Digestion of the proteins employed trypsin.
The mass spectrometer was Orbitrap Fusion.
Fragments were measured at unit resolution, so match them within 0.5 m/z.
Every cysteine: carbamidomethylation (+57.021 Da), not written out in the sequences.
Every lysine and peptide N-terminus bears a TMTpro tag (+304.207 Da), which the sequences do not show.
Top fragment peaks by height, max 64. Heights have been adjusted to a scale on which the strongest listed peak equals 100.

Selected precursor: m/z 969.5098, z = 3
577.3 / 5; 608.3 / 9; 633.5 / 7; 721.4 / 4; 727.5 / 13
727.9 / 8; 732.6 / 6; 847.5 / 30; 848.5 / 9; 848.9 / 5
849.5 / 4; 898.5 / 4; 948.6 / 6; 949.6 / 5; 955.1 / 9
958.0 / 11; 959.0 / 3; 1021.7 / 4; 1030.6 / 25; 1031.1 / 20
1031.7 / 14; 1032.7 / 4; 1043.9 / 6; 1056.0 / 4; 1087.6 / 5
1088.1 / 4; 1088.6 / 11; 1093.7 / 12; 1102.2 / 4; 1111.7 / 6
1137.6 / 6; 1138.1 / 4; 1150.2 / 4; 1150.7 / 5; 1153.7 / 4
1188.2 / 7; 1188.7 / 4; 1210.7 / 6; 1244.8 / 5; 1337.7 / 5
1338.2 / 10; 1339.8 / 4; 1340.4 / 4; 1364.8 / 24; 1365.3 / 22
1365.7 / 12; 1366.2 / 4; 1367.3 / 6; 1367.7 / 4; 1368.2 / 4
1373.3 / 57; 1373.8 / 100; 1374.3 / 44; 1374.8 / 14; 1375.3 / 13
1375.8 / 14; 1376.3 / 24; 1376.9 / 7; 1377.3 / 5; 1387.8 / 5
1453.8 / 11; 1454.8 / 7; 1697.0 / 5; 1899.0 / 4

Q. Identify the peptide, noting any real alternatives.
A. {"NLTVDTYVNENGEKITNMSR": "99%"}

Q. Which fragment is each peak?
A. [(577.3, "y7++"), (608.3, "y5"), (633.5, "b3"), (721.4, "y6"), (727.5, "y10++ or b10++"), (732.6, "b4"), (847.5, "b5"), (848.5, "b5 isotope"), (848.9, "y12++"), (898.5, "y13++"), (948.6, "b6"), (1021.7, "y15-H2O++"), (1030.6, "y15++"), (1088.1, "y16++"), (1093.7, "b14++ or b7-H2O"), (1111.7, "b7"), (1137.6, "y17++"), (1150.2, "b15++"), (1153.7, "y7"), (1188.2, "y18++"), (1210.7, "b8"), (1244.8, "y19++"), (1339.8, "y9"), (1453.8, "y10 or b10"), (1697.0, "y12")]

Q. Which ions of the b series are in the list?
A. b3, b4, b5, b6, b7, b8 and b15.

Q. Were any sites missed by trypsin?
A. Cleavage was missed after K14, for a total of 1.

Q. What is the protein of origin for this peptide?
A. Protein-glutamine gamma-glutamyltransferase 4 (TGM4, A0A5F8AHV0), residues 301 to 320; the same sequence is also encoded elsewhere (other genes: 1).